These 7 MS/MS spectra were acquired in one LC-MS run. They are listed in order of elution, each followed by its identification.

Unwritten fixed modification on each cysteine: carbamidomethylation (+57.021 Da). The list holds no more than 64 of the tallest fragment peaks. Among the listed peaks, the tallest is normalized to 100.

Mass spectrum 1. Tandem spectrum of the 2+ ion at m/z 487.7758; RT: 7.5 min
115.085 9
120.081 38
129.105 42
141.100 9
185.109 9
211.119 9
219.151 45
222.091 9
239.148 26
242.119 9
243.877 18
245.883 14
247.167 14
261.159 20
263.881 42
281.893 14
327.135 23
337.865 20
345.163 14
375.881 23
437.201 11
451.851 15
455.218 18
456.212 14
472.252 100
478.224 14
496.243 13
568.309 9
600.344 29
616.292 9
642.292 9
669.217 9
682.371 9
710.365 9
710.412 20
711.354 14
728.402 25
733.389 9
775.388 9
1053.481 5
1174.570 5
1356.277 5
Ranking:
1. FVQKPNNK (prob. 95%)
Labelled peaks:
115.085 9 n/a
120.081 38 imm(F)
129.105 42 n/a
141.100 9 n/a
185.109 9 n/a
211.119 9 n/a
219.151 45 a2
222.091 9 n/a
239.148 26 n/a
242.119 9 n/a
243.877 18 n/a
245.883 14 n/a
247.167 14 n/a
261.159 20 y2
263.881 42 n/a
281.893 14 n/a
327.135 23 n/a
337.865 20 n/a
345.163 14 n/a
375.881 23 n/a
437.201 11 n/a
451.851 15 n/a
455.218 18 y4-NH3
456.212 14 n/a
472.252 100 y4
478.224 14 n/a
496.243 13 n/a
568.309 9 n/a
600.344 29 b5
616.292 9 n/a
642.292 9 n/a
669.217 9 n/a
682.371 9 n/a
710.365 9 n/a
710.412 20 n/a
711.354 14 n/a
728.402 25 y6
733.389 9 n/a
775.388 9 n/a
1053.481 5 n/a
1174.570 5 n/a
1356.277 5 n/a

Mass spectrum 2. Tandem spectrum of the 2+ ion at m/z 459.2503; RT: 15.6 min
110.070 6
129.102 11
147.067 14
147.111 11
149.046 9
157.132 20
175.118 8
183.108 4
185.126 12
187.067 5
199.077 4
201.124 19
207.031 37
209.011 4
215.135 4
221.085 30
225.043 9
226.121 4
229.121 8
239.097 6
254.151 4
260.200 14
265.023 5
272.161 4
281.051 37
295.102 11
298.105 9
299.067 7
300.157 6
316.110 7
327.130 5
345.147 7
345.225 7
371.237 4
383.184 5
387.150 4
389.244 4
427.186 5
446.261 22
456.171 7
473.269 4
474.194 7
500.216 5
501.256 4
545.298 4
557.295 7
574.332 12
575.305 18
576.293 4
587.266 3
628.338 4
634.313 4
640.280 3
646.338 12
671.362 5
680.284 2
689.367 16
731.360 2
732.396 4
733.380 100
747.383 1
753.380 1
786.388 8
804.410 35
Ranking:
1. LASAEGELK (prob. 99%)
Labelled peaks:
110.070 6 n/a
129.102 11 y1-H2O
147.067 14 n/a
147.111 11 y1
149.046 9 n/a
157.132 20 a2
175.118 8 n/a
183.108 4 n/a
185.126 12 b2
187.067 5 n/a
199.077 4 n/a
201.124 19 n/a
207.031 37 n/a
209.011 4 n/a
215.135 4 n/a
221.085 30 n/a
225.043 9 n/a
226.121 4 n/a
229.121 8 n/a
239.097 6 n/a
254.151 4 b3-H2O
260.200 14 y2
265.023 5 n/a
272.161 4 b3
281.051 37 n/a
295.102 11 n/a
298.105 9 n/a
299.067 7 n/a
300.157 6 internal-GEL
316.110 7 n/a
327.130 5 n/a
345.147 7 n/a
345.225 7 n/a
371.237 4 n/a
383.184 5 n/a
387.150 4 internal-AEGE
389.244 4 y3
427.186 5 n/a
446.261 22 y4
456.171 7 n/a
473.269 4 n/a
474.194 7 n/a
500.216 5 n/a
501.256 4 n/a
545.298 4 n/a
557.295 7 y5-H2O
574.332 12 n/a
575.305 18 y5
576.293 4 n/a
587.266 3 n/a
628.338 4 y6-H2O
634.313 4 n/a
640.280 3 n/a
646.338 12 y6
671.362 5 n/a
680.284 2 n/a
689.367 16 n/a
731.360 2 n/a
732.396 4 n/a
733.380 100 y7
747.383 1 n/a
753.380 1 b8-H2O
786.388 8 y8-H2O
804.410 35 y8

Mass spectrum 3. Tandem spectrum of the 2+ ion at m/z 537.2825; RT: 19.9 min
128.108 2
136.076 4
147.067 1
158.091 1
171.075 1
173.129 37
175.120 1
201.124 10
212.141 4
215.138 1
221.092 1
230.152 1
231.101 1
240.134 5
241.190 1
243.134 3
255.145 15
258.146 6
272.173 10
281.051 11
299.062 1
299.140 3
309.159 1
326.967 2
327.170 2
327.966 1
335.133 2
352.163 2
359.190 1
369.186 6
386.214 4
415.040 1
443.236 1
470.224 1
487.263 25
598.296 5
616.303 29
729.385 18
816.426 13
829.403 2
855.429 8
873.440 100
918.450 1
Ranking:
1. SLGSLETNPR (prob. 99%)
Labelled peaks:
128.108 2 n/a
136.076 4 n/a
147.067 1 n/a
158.091 1 y1-NH3
171.075 1 n/a
173.129 37 a2
175.120 1 y1
201.124 10 b2
212.141 4 n/a
215.138 1 internal-LE-CO
221.092 1 n/a
230.152 1 a3
231.101 1 n/a
240.134 5 b3-H2O
241.190 1 n/a
243.134 3 internal-LE
255.145 15 y2-NH3
258.146 6 b3
272.173 10 y2
281.051 11 n/a
299.062 1 n/a
299.140 3 n/a
309.159 1 n/a
326.967 2 n/a
327.170 2 b4-H2O
327.966 1 n/a
335.133 2 n/a
352.163 2 n/a
359.190 1 n/a
369.186 6 y3-NH3
386.214 4 y3
415.040 1 n/a
443.236 1 n/a
470.224 1 n/a
487.263 25 y4
598.296 5 y5-H2O
616.303 29 y5
729.385 18 y6
816.426 13 y7
829.403 2 n/a
855.429 8 y8-H2O
873.440 100 y8
918.450 1 n/a

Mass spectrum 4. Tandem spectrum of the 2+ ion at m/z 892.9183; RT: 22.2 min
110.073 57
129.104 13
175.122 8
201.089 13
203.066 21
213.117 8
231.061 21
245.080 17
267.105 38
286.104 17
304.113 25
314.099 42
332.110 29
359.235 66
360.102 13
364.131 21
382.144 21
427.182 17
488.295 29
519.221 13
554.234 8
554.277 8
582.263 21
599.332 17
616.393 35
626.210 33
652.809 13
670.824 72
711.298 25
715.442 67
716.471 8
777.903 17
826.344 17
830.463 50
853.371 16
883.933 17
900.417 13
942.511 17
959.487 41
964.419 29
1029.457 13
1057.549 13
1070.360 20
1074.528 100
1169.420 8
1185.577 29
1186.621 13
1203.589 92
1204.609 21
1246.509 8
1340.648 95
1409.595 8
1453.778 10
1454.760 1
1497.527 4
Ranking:
1. DDTIHEDEDVKEAIR (prob. 99%)
Labelled peaks:
110.073 57 imm(H)
129.104 13 n/a
175.122 8 y1
201.089 13 internal-EA
203.066 21 a2
213.117 8 n/a
231.061 21 b2
245.080 17 internal-ED
267.105 38 n/a
286.104 17 n/a
304.113 25 a3
314.099 42 b3-H2O
332.110 29 b3
359.235 66 y3
360.102 13 internal-DED
364.131 21 n/a
382.144 21 n/a
427.182 17 b4-H2O
488.295 29 n/a
519.221 13 n/a
554.234 8 n/a
554.277 8 n/a
582.263 21 b5
599.332 17 n/a
616.393 35 n/a
626.210 33 n/a
652.809 13 n/a
670.824 72 y11^2+
711.298 25 b6
715.442 67 y6
716.471 8 n/a
777.903 17 y13^2+
826.344 17 n/a
830.463 50 y7
853.371 16 n/a
883.933 17 n/a
900.417 13 n/a
942.511 17 n/a
959.487 41 n/a
964.419 29 n/a
1029.457 13 n/a
1057.549 13 n/a
1070.360 20 n/a
1074.528 100 y9
1169.420 8 n/a
1185.577 29 y10-H2O
1186.621 13 n/a
1203.589 92 y10
1204.609 21 n/a
1246.509 8 n/a
1340.648 95 y11
1409.595 8 b12-NH3
1453.778 10 n/a
1454.760 1 n/a
1497.527 4 n/a

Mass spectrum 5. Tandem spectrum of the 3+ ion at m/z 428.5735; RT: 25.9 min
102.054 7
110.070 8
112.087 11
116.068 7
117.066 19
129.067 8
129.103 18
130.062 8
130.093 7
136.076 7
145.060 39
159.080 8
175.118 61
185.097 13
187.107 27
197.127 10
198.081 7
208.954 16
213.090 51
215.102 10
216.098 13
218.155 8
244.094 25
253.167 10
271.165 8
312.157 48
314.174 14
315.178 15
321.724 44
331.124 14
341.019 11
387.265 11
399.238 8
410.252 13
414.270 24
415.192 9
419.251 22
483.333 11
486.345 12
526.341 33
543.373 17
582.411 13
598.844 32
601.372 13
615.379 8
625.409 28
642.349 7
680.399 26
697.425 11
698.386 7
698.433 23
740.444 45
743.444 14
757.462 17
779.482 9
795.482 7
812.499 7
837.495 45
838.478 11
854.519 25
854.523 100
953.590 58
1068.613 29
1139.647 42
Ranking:
1. SGADVPDVVLRR (prob. 99%)
Labelled peaks:
102.054 7 n/a
110.070 8 n/a
112.087 11 imm(R-NH3)
116.068 7 n/a
117.066 19 a2
129.067 8 n/a
129.103 18 n/a
130.062 8 n/a
130.093 7 n/a
136.076 7 n/a
145.060 39 b2
159.080 8 n/a
175.118 61 y1
185.097 13 n/a
187.107 27 internal-DV-CO
197.127 10 internal-VP
198.081 7 n/a
208.954 16 n/a
213.090 51 n/a
215.102 10 internal-DV
216.098 13 b3
218.155 8 n/a
244.094 25 internal-GAD
253.167 10 n/a
271.165 8 n/a
312.157 48 internal-DVP
314.174 14 n/a
315.178 15 n/a
321.724 44 y5^2+
331.124 14 b4
341.019 11 n/a
387.265 11 n/a
399.238 8 n/a
410.252 13 n/a
414.270 24 n/a
415.192 9 n/a
419.251 22 y7-NH3^2+
483.333 11 n/a
486.345 12 n/a
526.341 33 y4-NH3
543.373 17 y4
582.411 13 n/a
598.844 32 y11^2+
601.372 13 n/a
615.379 8 n/a
625.409 28 y5-NH3
642.349 7 n/a
680.399 26 n/a
697.425 11 n/a
698.386 7 n/a
698.433 23 n/a
740.444 45 y6-NH3
743.444 14 n/a
757.462 17 y6
779.482 9 n/a
795.482 7 n/a
812.499 7 n/a
837.495 45 y7-NH3
838.478 11 n/a
854.519 25 y7
854.523 100 n/a
953.590 58 y8
1068.613 29 y9
1139.647 42 y10

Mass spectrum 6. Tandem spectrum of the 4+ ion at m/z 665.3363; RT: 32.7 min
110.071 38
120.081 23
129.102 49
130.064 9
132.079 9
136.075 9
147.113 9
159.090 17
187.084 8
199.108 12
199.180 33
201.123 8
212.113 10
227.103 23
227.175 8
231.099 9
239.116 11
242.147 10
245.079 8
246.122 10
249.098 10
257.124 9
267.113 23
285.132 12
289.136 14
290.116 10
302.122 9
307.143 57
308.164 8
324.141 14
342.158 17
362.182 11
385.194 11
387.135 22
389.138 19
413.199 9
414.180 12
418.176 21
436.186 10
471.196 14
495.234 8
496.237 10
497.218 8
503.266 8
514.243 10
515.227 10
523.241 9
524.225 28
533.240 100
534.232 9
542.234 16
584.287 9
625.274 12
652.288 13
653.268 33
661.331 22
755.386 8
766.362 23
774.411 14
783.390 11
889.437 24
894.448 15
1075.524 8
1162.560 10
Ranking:
1. LLQAGFHELKETESWDIKPECK (prob. 90%)
Labelled peaks:
110.071 38 imm(H)
120.081 23 imm(F)
129.102 49 y1-H2O
130.064 9 n/a
132.079 9 n/a
136.075 9 n/a
147.113 9 y1
159.090 17 imm(W)
187.084 8 n/a
199.108 12 internal-PE-CO
199.180 33 a2
201.123 8 n/a
212.113 10 n/a
227.103 23 internal-PE
227.175 8 b2
231.099 9 internal-ET
239.116 11 n/a
242.147 10 internal-LQ
245.079 8 n/a
246.122 10 n/a
249.098 10 n/a
257.124 9 internal-QAG
267.113 23 n/a
285.132 12 internal-FH
289.136 14 n/a
290.116 10 y2-NH3
302.122 9 n/a
307.143 57 y2
308.164 8 n/a
324.141 14 n/a
342.158 17 internal-GFH
362.182 11 n/a
385.194 11 n/a
387.135 22 internal-PEC
389.138 19 n/a
413.199 9 n/a
414.180 12 internal-FHE
418.176 21 y3-H2O
436.186 10 y3
471.196 14 internal-GFHE
495.234 8 n/a
496.237 10 n/a
497.218 8 n/a
503.266 8 n/a
514.243 10 n/a
515.227 10 y4-H2O
523.241 9 n/a
524.225 28 n/a
533.240 100 y4
534.232 9 n/a
542.234 16 n/a
584.287 9 n/a
625.274 12 n/a
652.288 13 n/a
653.268 33 n/a
661.331 22 y5
755.386 8 n/a
766.362 23 n/a
774.411 14 y6
783.390 11 b14-H2O^2+
889.437 24 y7
894.448 15 n/a
1075.524 8 y8
1162.560 10 y9

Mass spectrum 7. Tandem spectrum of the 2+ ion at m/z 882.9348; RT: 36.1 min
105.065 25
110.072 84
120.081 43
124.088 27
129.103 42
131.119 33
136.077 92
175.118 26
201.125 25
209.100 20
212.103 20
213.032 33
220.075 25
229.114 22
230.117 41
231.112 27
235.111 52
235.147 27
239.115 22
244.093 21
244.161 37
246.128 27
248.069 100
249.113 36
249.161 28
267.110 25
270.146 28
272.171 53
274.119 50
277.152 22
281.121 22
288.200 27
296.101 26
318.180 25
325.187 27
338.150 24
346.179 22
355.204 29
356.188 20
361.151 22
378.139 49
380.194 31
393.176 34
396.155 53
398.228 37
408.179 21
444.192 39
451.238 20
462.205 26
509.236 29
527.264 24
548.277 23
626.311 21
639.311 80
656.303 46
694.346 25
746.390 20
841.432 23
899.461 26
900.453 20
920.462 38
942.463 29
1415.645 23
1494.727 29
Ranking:
1. SCITQYIFIHEEPK (prob. 90%)
Labelled peaks:
105.065 25 n/a
110.072 84 imm(H)
120.081 43 imm(F)
124.088 27 n/a
129.103 42 y1-H2O
131.119 33 n/a
136.077 92 imm(Y)
175.118 26 n/a
201.125 25 n/a
209.100 20 n/a
212.103 20 n/a
213.032 33 n/a
220.075 25 a2
229.114 22 n/a
230.117 41 n/a
231.112 27 n/a
235.111 52 n/a
235.147 27 n/a
239.115 22 n/a
244.093 21 n/a
244.161 37 y2
246.128 27 n/a
248.069 100 b2
249.113 36 n/a
249.161 28 n/a
267.110 25 n/a
270.146 28 n/a
272.171 53 n/a
274.119 50 n/a
277.152 22 n/a
281.121 22 n/a
288.200 27 n/a
296.101 26 n/a
318.180 25 n/a
325.187 27 n/a
338.150 24 n/a
346.179 22 n/a
355.204 29 y3-H2O
356.188 20 y3-NH3
361.151 22 b3
378.139 49 n/a
380.194 31 internal-IHE
393.176 34 internal-TQY
396.155 53 n/a
398.228 37 n/a
408.179 21 n/a
444.192 39 b4-H2O
451.238 20 n/a
462.205 26 b4
509.236 29 internal-IHEE
527.264 24 n/a
548.277 23 n/a
626.311 21 n/a
639.311 80 y5
656.303 46 n/a
694.346 25 y11-NH3^2+
746.390 20 n/a
841.432 23 n/a
899.461 26 y7
900.453 20 n/a
920.462 38 n/a
942.463 29 n/a
1415.645 23 n/a
1494.727 29 n/a

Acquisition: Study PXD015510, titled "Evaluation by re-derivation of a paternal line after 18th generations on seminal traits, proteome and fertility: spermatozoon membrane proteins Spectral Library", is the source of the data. Organism of origin: Oryctolagus cuniculus cuniculus. The study asks whether 18 generations of selection for daily growth in a paternal rabbit line changed seminal traits, seminal plasma and sperm proteome, and fertility, comparing two groups re-derived from vitrified embryos. This dataset is the spectral library for spermatozoon membrane proteins, built from a pool of all membrane samples. Pooled sperm membrane protein extracts resolved by 1D SDS-PAGE, 5 gel slices in-gel trypsin digested; nanoLC C18 30-min gradient on TripleTOF 5600, data-dependent acquisition for SWATH spectral library. The proteins were cleaved with trypsin. MS/MS acquired on TripleTOF 5600.